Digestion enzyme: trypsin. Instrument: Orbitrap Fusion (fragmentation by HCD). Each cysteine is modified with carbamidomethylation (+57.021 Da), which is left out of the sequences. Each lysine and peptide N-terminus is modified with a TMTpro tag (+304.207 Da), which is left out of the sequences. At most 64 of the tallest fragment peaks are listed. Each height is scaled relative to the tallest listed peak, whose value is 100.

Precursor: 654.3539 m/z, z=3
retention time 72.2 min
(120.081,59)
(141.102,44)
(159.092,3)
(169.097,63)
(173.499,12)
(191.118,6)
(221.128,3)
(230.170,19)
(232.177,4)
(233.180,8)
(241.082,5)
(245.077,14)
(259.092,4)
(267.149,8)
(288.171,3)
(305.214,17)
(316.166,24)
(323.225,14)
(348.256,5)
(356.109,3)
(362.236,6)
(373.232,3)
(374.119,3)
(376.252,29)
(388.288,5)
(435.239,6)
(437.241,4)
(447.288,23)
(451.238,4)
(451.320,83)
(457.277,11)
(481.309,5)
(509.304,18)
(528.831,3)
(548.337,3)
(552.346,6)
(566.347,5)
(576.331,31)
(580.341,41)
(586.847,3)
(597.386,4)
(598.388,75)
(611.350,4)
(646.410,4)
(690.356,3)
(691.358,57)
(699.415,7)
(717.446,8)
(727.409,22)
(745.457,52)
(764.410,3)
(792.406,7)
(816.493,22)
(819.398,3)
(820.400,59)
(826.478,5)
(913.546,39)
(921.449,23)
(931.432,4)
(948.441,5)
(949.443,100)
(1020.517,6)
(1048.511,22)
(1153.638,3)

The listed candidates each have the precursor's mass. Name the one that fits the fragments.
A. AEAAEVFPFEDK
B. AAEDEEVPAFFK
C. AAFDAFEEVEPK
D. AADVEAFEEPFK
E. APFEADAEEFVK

Pick B, AAEDEEVPAFFK.

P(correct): 0.99
Fragment annotation: 451.320 is y1; 598.388 is y2; 745.457 is y3; 373.232 is y3²⁺; 816.493 is y4; 913.546 is y5; 457.277 is y5²⁺; 376.252 is b1; 447.288 is b2; 576.331 is b3; 691.358 is b4; 820.400 is b5; 949.443 is b6; 1048.511 is b7; 931.432 is b6-H2O; 348.256 is a1; 548.337 is a3; 792.406 is a5; 921.449 is a6; 1020.517 is a7; 141.102 is int(PA-CO); 169.097 is int(PA); 241.082 is int(EE-H2O); 245.077 is int(ED); 259.092 is int(EE); 316.166 is int(PAF); 356.109 is int(EDE-H2O); 374.119 is int(EDE); 120.081 is imm F; 305.214 is intact tag